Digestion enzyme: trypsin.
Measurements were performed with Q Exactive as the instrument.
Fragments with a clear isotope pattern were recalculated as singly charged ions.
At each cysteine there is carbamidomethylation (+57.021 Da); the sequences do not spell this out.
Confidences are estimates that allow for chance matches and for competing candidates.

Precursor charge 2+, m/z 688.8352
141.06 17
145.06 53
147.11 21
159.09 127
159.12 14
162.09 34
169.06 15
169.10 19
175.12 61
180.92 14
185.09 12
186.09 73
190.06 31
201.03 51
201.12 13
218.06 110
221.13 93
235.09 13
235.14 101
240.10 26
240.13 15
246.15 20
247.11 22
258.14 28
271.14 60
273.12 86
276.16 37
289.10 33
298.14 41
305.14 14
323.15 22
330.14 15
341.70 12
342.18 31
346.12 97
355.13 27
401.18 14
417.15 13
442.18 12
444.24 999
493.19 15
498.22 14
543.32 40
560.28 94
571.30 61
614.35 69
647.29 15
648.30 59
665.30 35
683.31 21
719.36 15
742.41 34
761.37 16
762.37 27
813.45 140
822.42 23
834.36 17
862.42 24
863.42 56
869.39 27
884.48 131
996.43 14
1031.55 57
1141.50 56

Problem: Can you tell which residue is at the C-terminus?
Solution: Residue: lysine (K).

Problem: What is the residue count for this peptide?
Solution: Residues: 13.

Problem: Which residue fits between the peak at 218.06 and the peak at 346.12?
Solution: For a gap of 128.06, the match is glutamine (Q), with residue mass 128.06.

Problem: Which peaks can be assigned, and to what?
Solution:
y1 +K: 147.11
y2 +E: 276.16
y4 +PA: 444.24
y5 +V: 543.32
y6 +A: 614.35
y7 +Q: 742.41
y8 +A: 813.45
y9 +A: 884.48
y10 +F: 1031.55
b2 +GC: 218.06
b3 +Q: 346.12
b4 +F: 493.19
b8: 834.36
y2-H2O: 258.14
y11-H2O++: 571.30
a2: 190.06
internal PA: 169.10
internal AAQ: 271.14
internal CQ: 289.10
internal PAE: 298.14
internal AAQA: 342.18

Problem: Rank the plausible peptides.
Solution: GCQFAAQAVPAEK (0.99)

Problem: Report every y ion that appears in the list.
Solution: y1, y2, y4, y5, y6, y7, y8, y9 and y10.